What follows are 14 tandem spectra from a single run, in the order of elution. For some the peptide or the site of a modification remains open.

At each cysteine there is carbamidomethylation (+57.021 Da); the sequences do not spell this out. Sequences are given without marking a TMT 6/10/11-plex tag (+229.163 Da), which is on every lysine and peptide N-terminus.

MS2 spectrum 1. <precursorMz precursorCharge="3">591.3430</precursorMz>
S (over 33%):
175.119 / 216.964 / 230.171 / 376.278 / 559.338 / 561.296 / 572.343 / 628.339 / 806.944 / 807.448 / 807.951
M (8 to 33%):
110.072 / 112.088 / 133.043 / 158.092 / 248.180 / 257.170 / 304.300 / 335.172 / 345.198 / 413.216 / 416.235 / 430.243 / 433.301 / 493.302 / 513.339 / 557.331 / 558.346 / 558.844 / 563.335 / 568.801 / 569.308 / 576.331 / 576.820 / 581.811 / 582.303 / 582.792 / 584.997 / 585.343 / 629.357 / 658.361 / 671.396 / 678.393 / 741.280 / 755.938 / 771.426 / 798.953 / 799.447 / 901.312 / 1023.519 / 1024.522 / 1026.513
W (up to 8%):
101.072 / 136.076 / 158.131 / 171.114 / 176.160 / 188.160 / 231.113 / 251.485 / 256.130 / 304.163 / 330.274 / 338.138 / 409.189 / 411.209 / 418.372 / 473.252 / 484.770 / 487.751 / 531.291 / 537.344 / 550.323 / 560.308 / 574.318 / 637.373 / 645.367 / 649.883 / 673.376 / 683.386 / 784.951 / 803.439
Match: GEIEQKPTPASR as its M+1 isotope, very high, 99%
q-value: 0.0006; Protein match: FERM, ARHGEF and pleckstrin domain-containing protein 1 (Farp1, F1LYQ8)
Peak assignments:
tag ion 230.171
y1 175.119
b6(2+) 572.343
y6 628.339
b8(2+) 671.396
b4 658.361
b2 416.235
y8(2+) 557.331
precursor-17(3+) 585.343
b11(2+) 798.953
precursor-18(3+) 584.997
y4-17 413.216
y1-17 158.092
y10(2+) 678.393
R-17 immonium 112.088
b6-18(2+) 563.335
y4 430.243
y7(2+) 493.302
Q immonium 101.072
y5 531.291
int. PAS 256.130

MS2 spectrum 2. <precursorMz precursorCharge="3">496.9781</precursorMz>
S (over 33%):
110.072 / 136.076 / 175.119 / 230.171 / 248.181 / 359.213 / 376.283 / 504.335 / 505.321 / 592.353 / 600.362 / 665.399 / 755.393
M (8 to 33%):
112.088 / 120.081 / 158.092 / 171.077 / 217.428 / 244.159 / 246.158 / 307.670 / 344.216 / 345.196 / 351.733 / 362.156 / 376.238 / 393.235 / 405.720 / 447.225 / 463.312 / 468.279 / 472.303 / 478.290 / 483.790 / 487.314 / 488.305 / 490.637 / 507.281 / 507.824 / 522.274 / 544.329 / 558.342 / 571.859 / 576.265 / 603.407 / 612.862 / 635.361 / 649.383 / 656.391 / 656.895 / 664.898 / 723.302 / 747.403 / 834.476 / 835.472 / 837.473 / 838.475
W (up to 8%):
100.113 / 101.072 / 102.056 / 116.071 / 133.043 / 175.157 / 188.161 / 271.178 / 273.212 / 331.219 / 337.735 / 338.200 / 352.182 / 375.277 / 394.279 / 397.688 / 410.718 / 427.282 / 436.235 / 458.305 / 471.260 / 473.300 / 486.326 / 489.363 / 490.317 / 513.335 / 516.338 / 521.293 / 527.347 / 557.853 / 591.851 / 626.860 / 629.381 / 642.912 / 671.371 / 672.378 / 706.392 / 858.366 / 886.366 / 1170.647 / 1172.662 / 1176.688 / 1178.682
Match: DKLQAQGIR as its M+2 isotope, very high, 99%
Protein match: Uridine 5'-monophosphate synthase (Umps, A0ABK0M2N2)
Peak assignments:
tag ion 230.171
y1 175.119
b7-17(2+) M+1 592.353
b7(2+) 600.362
b6(2+) 571.859
b4(2+) 472.303
b1 345.196
b8(2+) 656.895
y1-17 158.092
y5 544.329
precursor-17(3+) 490.637
b5(2+) 507.824
b2(2+) 351.733
R-17 immonium 112.088
y7(2+) 393.235
Q immonium 101.072
b7-17(2+) 591.851
y6 672.378
y2-17 271.178

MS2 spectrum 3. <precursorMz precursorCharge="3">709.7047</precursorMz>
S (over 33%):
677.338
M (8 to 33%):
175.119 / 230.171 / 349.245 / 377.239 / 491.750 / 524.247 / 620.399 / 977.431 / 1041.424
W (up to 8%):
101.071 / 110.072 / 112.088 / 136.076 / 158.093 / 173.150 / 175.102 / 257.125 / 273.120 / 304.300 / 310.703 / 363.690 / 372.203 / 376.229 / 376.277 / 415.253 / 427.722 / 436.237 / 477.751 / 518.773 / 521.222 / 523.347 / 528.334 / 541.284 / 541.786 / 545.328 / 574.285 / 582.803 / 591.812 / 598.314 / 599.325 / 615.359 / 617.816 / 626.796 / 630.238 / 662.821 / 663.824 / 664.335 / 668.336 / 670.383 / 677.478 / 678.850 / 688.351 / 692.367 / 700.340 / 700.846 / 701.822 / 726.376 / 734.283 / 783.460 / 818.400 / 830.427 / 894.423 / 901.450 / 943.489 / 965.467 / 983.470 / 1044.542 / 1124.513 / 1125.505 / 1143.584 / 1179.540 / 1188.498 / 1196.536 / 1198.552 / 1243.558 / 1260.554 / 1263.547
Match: GSSHQQQVTCYPFK as its M+2 isotope, very high, 99%
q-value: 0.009; Protein match: Protein O-mannosyl-transferase 1 (Pomt1, Q99PR0)
Peak assignments:
tag ion 230.171
y3 620.399
b7(2+) 491.750
y1 376.277
y6 1044.542
b6(2+) 427.722
b4 598.314
b8(2+) M+1 541.786
y4 783.460
b5(2+) 363.690
Y immonium 136.076
b8(2+) 541.284
b9-18(2+) 582.803
y5 943.489
Q immonium 101.071
y2 523.347
H immonium 110.072
y3(2+) 310.703
b5 726.376
b7-17 965.467
b9(2+) 591.812
b10-18(2+) 662.821

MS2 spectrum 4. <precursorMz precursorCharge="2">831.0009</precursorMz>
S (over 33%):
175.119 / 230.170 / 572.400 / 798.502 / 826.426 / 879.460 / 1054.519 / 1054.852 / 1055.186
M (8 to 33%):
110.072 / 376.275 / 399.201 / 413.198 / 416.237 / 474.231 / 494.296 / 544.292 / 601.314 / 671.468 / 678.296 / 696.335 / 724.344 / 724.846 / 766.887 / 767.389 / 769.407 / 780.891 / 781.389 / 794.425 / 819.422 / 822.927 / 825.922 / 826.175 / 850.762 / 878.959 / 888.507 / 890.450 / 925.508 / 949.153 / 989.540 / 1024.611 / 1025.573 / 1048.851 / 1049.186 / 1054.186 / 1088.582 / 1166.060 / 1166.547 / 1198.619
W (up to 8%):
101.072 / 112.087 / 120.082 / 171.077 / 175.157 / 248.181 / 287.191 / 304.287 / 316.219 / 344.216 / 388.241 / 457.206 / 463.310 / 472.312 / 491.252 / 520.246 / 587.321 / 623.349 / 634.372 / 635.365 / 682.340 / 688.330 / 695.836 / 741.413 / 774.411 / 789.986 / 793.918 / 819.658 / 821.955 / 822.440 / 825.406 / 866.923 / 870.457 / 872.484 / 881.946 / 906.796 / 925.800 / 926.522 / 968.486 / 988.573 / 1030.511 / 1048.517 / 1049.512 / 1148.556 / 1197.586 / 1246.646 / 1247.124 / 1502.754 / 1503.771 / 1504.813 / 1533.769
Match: NM(+15.99)VQTAVVPVK as its M+1 isotope, moderate, 65%; anything else, very low, 35%
Peak assignments:
precursor-64(2+) 798.502
tag ion 230.170
y3 572.400
b2-17 474.231
y1 376.275
b5 819.422
b6 890.450
y4 671.468
b8 1088.582
b7 989.540
b1 344.216
b2 491.252
Q immonium 101.072
a1 316.219

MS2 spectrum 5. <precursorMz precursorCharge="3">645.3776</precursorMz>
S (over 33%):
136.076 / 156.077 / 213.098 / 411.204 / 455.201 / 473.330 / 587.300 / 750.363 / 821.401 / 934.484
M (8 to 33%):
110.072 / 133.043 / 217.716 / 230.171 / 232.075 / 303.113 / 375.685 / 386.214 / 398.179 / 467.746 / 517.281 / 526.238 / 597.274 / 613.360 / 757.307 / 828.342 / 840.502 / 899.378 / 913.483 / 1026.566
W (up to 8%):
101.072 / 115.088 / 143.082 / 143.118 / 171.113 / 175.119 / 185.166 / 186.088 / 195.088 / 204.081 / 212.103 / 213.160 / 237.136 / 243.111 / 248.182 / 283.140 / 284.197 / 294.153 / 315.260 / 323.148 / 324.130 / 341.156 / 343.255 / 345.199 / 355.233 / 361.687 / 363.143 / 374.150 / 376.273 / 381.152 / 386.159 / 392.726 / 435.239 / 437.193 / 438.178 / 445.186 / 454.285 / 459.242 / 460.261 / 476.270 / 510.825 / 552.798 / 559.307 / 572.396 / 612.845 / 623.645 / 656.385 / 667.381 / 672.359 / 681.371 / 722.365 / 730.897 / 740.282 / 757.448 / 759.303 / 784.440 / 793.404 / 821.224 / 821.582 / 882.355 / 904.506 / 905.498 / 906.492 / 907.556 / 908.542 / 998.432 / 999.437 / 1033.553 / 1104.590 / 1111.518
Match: TEPVQELPTHVPK as its M+1 isotope, moderate, 80%; anything else, very low, 20%
Peak assignments:
y2 473.330
H immonium 110.072
tag ion 230.171
b6 913.483
b7 1026.566
y1 376.273
y6 907.556
b4 656.385
y3 572.396
b2 460.261
Q immonium 101.072
b5 784.440
y6(2+) 454.285
b10-18(2+) 672.359
y4(2+) 355.233
y7(2+) 510.825
b11(2+) 730.897
b10(2+) 681.371

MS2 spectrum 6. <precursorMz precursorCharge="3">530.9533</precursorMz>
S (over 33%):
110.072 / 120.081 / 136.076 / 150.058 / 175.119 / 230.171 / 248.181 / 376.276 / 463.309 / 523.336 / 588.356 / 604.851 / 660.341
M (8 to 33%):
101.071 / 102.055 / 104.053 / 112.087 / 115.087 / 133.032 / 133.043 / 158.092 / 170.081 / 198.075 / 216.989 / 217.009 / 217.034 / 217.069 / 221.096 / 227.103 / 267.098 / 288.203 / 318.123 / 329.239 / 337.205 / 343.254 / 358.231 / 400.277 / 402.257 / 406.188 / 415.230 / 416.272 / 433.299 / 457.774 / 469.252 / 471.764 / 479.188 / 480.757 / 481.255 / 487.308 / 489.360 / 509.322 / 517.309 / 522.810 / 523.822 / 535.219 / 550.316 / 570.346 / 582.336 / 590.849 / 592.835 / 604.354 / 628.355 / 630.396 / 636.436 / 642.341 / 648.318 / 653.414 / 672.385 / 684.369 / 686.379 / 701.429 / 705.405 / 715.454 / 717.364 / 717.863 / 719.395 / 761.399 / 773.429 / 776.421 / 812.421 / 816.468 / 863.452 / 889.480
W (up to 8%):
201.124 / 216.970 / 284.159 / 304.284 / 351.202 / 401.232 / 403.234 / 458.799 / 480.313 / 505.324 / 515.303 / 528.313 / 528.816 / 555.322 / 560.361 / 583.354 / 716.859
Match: RWEQLLEACR as its M+1 isotope, moderate, 80%; anything else, very low, 20%
Peak assignments:
tag ion 230.171
y1 175.119
y5 648.318
b7(2+) 592.835
Q immonium 101.071
E immonium 102.055
y3 406.188
b8(2+) 628.355
y1-17 158.092
C(cam) immonium 133.043
b4(2+) 415.230
b4-17 812.421
y2-17 318.123
b3-17 684.369
y6 761.399
R-17 immonium 112.087
b6(2+) M+1 528.816
b3(2+) 351.202
b2-17 555.322
b6(2+) 528.313

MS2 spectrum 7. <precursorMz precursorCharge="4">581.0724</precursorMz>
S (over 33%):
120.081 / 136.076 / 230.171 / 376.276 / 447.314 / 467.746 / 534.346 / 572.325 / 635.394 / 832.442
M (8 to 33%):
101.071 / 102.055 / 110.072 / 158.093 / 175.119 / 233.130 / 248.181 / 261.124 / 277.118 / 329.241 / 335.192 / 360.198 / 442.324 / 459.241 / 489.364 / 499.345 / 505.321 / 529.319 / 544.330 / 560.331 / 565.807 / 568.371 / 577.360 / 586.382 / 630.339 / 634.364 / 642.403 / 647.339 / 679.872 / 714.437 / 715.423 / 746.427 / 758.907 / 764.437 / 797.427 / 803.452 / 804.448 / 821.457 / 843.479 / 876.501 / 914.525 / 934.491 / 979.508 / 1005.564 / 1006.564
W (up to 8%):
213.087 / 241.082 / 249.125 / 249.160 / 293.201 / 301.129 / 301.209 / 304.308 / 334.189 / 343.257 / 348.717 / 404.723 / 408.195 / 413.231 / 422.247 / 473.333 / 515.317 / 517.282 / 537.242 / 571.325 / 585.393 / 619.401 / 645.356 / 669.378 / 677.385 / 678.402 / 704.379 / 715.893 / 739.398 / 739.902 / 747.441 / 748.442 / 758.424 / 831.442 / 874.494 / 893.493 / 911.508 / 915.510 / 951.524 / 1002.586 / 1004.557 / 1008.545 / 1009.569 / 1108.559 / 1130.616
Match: VLGSQEALYPVHYEEK as its M+1 isotope, very high, 99%
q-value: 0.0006; Protein match: Amine oxidase [flavin-containing] A (Maoa, P21396)
Peak assignments:
y1 376.276
Y immonium 136.076
tag ion 230.171
y5(2+) 467.746
H immonium 110.072
E immonium 102.055
y7(2+) 565.807
y4 797.427
b3 499.345
b5 714.437
y8(2+) 647.339
b4 586.382
y3 634.364
y5 934.491
Q immonium 101.071
y2 505.321
b4-18 568.371
b6 843.479
b1 329.241
b2 442.324
b7 914.525
y7 1130.616
y10(2+) M+1 739.902
int. PVH 334.189
y10(2+) 739.398
y6(2+) 517.282

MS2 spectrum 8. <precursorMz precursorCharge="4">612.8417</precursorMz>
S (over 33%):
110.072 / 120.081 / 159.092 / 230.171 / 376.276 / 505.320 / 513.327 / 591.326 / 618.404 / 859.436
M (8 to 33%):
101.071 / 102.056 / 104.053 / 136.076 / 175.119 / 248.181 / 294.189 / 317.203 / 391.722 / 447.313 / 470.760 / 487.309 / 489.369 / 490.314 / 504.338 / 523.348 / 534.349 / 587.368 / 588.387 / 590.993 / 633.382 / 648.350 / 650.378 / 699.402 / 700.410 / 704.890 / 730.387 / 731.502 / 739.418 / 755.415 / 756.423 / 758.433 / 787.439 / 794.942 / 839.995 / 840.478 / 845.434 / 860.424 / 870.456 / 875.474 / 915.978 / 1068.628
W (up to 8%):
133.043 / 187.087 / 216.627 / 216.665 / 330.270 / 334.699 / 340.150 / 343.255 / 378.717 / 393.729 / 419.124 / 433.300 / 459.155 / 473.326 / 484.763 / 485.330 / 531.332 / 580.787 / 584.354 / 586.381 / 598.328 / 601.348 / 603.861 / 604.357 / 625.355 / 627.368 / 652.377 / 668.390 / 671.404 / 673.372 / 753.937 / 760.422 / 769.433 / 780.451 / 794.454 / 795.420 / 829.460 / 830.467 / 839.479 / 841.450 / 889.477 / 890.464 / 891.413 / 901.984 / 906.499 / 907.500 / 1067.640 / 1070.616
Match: SPVWGADKCEELLEK, very high, 99%
Mass error: +1.6 ppm; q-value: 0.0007; Protein match: Core histone macro-H2A.1 (Macroh2a1, Q02874); Peptide ends: one end was not made by the enzyme
Peak assignments:
y1 376.276
y2 505.320
tag ion 230.171
b3 513.327
b11(2+) 859.436
y3 618.404
W immonium 159.092
b8(2+) 650.378
y2-18 487.309
b12(2+) 915.978
b5 756.423
b4 699.402
E immonium 102.056
b1 317.203
y11(2+) 875.474
b9(2+) 730.387
int. GADK 601.348
a3 485.330
y12(4+) 484.763
int. CEE 419.124
C(cam) immonium 133.043
y8(2+) 753.937

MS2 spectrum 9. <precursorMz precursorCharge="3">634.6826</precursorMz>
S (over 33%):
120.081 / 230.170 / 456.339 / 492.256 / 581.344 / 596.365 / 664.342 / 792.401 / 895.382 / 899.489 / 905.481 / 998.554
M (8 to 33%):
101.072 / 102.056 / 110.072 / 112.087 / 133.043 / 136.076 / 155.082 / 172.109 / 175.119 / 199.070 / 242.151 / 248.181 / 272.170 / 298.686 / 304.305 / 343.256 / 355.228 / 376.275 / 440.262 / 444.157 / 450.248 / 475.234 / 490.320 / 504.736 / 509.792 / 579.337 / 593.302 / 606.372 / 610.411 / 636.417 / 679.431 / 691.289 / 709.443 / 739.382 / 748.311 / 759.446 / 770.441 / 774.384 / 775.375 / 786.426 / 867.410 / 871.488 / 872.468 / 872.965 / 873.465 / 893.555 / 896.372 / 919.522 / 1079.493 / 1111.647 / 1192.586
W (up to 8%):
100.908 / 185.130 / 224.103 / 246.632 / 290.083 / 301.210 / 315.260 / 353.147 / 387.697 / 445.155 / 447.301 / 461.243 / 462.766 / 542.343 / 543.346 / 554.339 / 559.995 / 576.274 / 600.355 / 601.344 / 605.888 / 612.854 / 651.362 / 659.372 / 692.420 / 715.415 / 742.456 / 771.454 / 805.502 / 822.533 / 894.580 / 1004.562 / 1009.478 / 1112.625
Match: ACDDGFIALLPARPR as its M+1 isotope, very high, 99%
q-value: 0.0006; Protein match: Paternally-expressed gene 3 protein (Peg3, A0A8I5Y6D0)
Peak assignments:
F immonium 120.081
b6 895.382
y5 596.365
y14-17(2+) 792.401
tag ion 230.170
y5-17 579.337
b5 748.311
b8 1079.493
y1 175.119
y8 893.555
y6 709.443
C(cam) immonium 133.043
y2 272.170
y5(2+) 298.686
b4 691.289
b9 1192.586
R-17 immonium 112.087
y6(2+) 355.228
b3 576.274
y7-17 805.502
y7 822.533
y6-17 692.420
b2 461.243
b1 301.210

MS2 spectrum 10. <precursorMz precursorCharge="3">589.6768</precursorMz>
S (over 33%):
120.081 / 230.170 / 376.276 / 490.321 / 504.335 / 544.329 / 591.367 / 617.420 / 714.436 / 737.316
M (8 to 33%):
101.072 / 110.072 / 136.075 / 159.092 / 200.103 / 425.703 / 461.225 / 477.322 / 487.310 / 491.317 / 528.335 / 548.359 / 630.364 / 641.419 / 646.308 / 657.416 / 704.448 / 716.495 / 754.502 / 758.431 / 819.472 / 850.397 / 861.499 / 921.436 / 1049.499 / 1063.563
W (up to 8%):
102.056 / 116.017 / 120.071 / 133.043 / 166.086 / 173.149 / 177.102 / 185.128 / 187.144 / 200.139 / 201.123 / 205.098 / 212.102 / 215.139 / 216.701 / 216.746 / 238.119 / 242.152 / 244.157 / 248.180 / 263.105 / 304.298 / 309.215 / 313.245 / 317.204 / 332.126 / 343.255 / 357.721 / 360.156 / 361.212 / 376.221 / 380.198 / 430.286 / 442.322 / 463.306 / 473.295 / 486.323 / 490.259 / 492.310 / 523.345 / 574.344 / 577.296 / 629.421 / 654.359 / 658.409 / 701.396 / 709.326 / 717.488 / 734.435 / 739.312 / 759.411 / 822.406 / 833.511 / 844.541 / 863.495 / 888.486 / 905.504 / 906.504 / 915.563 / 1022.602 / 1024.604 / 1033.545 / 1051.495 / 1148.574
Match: SINLGFSDLTNK, very high, 99%
Mass error: +6.0 ppm; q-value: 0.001; Protein match: FACT complex subunit (Supt16h, D4A4J0); Peptide ends: one end was not made by the enzyme
Peak assignments:
F immonium 120.081
y1 376.276
b5 714.436
y3 591.367
tag ion 230.170
y2 490.321
b3 544.329
b8 1063.563
b4 657.416
b6 861.499
y5 819.472
y4 704.448
y6 906.504
y2-17 473.295
b2 430.286
y3-17 574.344
y6-18 888.486
a4 629.421
a6 833.511
b1 317.204

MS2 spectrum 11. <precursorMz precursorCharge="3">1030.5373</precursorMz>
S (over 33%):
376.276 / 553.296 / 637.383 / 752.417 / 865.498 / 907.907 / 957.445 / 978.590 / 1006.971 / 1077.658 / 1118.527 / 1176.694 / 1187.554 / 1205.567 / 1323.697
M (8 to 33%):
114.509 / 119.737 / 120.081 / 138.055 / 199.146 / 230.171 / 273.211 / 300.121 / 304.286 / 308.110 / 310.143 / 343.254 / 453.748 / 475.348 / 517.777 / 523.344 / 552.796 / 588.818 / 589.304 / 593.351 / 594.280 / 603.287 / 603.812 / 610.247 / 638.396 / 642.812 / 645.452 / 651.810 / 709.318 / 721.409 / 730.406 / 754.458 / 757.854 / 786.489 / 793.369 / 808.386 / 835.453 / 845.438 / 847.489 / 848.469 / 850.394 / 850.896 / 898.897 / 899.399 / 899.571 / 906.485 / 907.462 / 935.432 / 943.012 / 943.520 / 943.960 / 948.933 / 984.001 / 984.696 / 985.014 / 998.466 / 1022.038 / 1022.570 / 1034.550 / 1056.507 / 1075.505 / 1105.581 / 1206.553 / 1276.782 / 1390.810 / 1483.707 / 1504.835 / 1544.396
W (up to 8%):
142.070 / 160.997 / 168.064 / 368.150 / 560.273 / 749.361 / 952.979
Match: IYSHDGTDSPPDANDVVVILN(+0.98)NFK, high, 95%
Mass error: +4.6 ppm; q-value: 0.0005
Peak assignments:
b15(2+) 907.907
y5 865.498
y7 1077.658
y6 978.590
y4 752.417
y3 637.383
b9 1205.567
b17(2+) 1006.971
b16(2+) 957.445
b8 1118.527
y1 376.276
b9-18 1187.554
int. PPDAND 610.247
y15(2+) M+1 943.520
tag ion 230.171
b12(2+) 757.854
b5 845.438
b9-18(2+) 594.280
y15(2+) 943.012
y2 523.344
b13(2+) 793.369
b18(2+) 1056.507
b14(2+) M+1 850.896
b16-17(2+) 948.933
b15-17(2+) 899.399
F immonium 120.081
y9(2+) 638.396
b3 593.351
b10(2+) 651.810
b14(2+) 850.394
b4 730.406
b10-18(2+) 642.812
b17-17(2+) 998.466
b15-18(2+) 898.897
b9(2+) 603.287
int. PPD 310.143
y11 1504.835
y5-17 848.469
int. DSP 300.121
y10 1390.810
int. VV 199.146
b1 343.254

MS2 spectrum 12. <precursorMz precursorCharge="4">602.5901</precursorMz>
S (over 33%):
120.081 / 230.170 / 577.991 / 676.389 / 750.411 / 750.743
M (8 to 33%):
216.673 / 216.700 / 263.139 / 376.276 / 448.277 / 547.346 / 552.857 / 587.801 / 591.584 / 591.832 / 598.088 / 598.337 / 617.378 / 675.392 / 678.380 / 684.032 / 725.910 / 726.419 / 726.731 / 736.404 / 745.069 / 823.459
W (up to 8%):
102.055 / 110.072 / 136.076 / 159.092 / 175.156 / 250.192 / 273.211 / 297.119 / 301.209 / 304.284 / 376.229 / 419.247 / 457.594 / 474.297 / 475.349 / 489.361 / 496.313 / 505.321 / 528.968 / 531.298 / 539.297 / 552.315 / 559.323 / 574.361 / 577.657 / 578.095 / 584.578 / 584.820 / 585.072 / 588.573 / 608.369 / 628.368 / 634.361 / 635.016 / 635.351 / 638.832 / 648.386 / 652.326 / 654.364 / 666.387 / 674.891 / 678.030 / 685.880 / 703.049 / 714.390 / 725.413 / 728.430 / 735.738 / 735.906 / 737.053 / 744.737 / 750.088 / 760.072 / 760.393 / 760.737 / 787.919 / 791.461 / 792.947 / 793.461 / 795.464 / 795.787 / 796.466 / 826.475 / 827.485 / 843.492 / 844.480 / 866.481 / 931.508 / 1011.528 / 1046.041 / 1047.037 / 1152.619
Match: unassigned

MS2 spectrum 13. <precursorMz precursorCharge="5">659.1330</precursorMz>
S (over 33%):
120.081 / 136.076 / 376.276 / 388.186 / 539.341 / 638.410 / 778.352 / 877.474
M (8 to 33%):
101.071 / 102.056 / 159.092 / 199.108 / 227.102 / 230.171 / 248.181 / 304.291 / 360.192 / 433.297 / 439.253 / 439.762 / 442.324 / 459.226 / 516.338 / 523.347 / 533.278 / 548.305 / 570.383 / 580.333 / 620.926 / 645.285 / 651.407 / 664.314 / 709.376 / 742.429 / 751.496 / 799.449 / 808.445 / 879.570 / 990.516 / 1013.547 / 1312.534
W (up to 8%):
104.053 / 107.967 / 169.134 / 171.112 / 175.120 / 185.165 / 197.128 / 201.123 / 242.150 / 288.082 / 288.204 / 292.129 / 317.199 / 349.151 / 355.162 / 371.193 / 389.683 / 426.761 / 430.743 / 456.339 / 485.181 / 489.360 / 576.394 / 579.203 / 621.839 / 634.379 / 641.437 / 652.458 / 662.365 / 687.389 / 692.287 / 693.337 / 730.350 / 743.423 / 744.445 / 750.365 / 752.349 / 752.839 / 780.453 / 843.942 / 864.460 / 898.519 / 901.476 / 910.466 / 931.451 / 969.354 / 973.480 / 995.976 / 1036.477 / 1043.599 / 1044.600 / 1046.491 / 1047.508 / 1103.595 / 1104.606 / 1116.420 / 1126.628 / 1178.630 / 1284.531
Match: unassigned

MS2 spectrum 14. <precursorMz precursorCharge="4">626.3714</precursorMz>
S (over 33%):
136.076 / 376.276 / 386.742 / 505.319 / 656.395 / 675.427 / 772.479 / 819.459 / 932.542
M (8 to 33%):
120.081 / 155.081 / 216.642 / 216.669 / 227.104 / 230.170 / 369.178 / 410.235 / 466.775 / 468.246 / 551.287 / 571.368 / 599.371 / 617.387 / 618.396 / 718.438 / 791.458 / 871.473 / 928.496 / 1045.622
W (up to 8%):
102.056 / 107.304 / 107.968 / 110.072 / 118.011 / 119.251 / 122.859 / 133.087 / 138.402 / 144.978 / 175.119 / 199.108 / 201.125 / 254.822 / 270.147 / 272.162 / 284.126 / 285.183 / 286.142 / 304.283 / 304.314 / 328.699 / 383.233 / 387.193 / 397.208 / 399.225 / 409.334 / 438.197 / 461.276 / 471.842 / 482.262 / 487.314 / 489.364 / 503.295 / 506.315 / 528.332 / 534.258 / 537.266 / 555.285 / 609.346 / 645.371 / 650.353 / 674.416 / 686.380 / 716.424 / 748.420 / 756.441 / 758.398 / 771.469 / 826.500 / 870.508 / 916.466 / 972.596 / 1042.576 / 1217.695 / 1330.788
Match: ALNAGYILN(+0.98)GLTVSIPGLEK, high, 90%
Mass error: +2.2 ppm; Protein match: Coatomer subunit gamma-1 (Copg1, Q4AEF8)
Peak assignments:
y5 772.479
b6 819.459
b5 656.395
Y immonium 136.076
y5(2+) 386.742
y1 376.276
y4 675.427
b7 932.542
y2 505.319
int. PG 155.081
y3 618.396
tag ion 230.170
b8 1045.622
a6 791.458
b4 599.371
b3 528.332
int. LN(+0.98)G 286.142
y7 972.596
y2-18 487.314
int. PGLE 397.208
E immonium 102.056
int. TV 201.125
int. ILN(+0.98)G 399.225
int. GLT 272.162

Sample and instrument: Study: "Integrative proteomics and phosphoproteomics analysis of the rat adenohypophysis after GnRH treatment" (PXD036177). Sample organism: Rattus norvegicus. The sample: material: adenohypophysis; multiplexed conditions: negative control and GnRH (gonadorelin) treated. Protease used: trypsin. Instrument: Q Exactive HF, HCD.